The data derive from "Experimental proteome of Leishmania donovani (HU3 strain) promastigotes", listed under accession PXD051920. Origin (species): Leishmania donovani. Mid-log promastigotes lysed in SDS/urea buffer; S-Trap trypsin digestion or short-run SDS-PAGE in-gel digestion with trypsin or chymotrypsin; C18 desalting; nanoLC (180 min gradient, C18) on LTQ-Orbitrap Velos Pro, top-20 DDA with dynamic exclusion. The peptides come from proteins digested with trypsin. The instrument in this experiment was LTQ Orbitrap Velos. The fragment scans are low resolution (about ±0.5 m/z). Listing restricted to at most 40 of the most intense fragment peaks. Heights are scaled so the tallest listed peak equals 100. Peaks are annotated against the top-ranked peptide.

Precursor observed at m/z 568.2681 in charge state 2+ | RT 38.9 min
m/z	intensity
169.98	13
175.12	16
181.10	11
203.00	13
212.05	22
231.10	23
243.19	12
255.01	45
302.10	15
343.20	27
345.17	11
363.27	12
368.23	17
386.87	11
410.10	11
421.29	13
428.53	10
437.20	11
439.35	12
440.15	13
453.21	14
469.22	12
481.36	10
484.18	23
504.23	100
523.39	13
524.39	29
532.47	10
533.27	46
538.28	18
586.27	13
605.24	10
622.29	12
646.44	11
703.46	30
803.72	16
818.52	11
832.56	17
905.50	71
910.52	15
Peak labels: 175.12 y1; 533.27 y5; 646.44 y6; 703.46 y7; 818.52 y8; 905.50 y9; 453.21 y9 2+; 231.10 b2
Call: TESDGLTDAAR (confident)
PTMs: none
Molecular formula: C44H74N14O21
Monoisotopic mass: 1134.5153 Da
Intensity explained: 28%
Bonds covered: 6 of 10
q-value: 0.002
Precursor neutral mass: 1134.522 Da
Order not shown by the fragments: T1-E2, T7-A10